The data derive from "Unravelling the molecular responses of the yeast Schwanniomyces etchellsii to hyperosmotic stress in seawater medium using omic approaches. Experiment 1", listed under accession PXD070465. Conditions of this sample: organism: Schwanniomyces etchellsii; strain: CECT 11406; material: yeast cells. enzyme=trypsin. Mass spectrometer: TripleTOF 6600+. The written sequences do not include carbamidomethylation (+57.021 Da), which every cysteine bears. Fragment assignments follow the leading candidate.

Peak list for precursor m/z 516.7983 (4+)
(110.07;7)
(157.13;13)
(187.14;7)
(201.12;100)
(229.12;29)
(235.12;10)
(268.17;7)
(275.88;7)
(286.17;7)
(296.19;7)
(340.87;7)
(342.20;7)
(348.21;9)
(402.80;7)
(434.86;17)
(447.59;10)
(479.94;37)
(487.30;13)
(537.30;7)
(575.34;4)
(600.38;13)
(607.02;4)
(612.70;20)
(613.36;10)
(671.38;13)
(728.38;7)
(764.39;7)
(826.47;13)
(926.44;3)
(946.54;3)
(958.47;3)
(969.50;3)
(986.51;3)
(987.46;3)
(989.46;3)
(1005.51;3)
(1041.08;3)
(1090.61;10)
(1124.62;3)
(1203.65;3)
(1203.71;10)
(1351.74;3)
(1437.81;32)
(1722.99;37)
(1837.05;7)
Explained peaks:
110.07: imm H
201.12: a2
229.12: b2
235.12: internal PH
342.20: b3
447.59: y11+++
479.94: y12+++
487.30: y4
537.30: y9-NH3++
600.38: y5
612.70: y16+++
826.47: y14++
1090.61: y9
1203.71: y10
1437.81: y12
1722.99: y15
Suggested sequence: DLLATLPHIQPQHIVVNR
Estimated confidence: high
Molecular formula: C93H154N28O25 | Precursor error: +0.0 ppm | Backbone bonds with an ion: 9 of 17 | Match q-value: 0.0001 | Precursor neutral mass: 2063.164 Da | Residues the ladder does not order: D1-L2, T5-L6, Q10-H13, V15-R18